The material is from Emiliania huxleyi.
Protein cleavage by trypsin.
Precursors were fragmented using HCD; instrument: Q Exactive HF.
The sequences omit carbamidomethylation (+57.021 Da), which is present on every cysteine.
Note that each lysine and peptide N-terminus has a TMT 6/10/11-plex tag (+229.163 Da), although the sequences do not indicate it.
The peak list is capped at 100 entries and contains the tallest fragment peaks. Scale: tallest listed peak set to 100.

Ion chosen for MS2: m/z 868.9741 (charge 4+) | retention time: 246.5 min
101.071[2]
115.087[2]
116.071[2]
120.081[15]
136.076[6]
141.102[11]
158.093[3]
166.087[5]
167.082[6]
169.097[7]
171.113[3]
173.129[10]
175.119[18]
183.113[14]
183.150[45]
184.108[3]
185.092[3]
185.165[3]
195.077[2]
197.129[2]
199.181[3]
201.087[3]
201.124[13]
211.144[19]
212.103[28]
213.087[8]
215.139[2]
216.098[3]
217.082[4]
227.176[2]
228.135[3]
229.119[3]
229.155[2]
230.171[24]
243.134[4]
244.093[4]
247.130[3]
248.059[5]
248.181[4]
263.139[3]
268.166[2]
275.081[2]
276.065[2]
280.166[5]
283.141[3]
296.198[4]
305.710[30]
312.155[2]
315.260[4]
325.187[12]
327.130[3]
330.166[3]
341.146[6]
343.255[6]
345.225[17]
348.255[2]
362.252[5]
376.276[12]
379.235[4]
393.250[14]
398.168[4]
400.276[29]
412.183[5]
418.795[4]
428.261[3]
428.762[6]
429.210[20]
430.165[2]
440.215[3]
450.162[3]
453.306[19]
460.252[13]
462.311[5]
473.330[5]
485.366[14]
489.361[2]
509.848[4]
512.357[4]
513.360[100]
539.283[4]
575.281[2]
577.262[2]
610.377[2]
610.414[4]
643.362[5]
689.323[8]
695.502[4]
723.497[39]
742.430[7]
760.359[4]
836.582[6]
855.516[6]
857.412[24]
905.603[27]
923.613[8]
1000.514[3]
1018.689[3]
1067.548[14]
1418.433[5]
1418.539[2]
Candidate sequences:
1. LGIPIISILDTNCDPNLVDIPIPANDDAVR [0.99]
Formula: C150[13C]4H255N38[15N]O49S
Calculated monoisotopic mass: 3471.8486 Da
Explained intensity: 72%
Bond coverage: 15 of 29
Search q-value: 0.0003
Protein: Small ribosomal subunit protein uS2c (rps2, Q4G3A3)
Species: Emiliania huxleyi
Measured neutral mass: 3471.867 Da
Residues whose order the peaks leave open: I8-I20, P21-I22, A28-V29
Labelled peaks: int PA-CO = 141.102 | y1-NH3 = 158.093 | int PA = 169.097 | int GI = 171.113 | int IS-CO = 173.129 | y1 = 175.119 | int IS-H2O = 183.113 | int IP-CO = 183.150 | int PN-CO = 184.108 | int DP-CO = 185.092 | int II-CO = 199.181 | int IS = 201.124 | int IP = 211.144 | int PN = 212.103 | int DP = 213.087 | int TN = 216.098 | int DT = 217.082 | int II = 227.176 | int NL = 228.135 | int LD = 229.119 | intact tag = 230.171 | int GIP = 268.166 | int NC = 275.081 | int CD = 276.065 | int PAN = 283.141 | int LDT-H2O = 312.155 | a1 = 315.260 | int PNL = 325.187 | int DPN = 327.130 | int LDT = 330.166 | b1 = 343.255 | y3 = 345.225 | int PIPA = 379.235 | int PAND = 398.168 | b2 = 400.276 | y8(2+) = 429.210 | int DPNL = 440.215 | y4 = 460.252 | a3 = 485.366 | b3 = 513.360 | int PNLVD = 539.283 | y5 = 575.281 | b4 = 610.414 | y6 = 689.323 | a5 = 695.502 | b5 = 723.497 | y7 = 760.359 | b6 = 836.582 | y8 = 857.412 | b7-H2O = 905.603 | b7 = 923.613 | b8-H2O = 1018.689 | y10 = 1067.548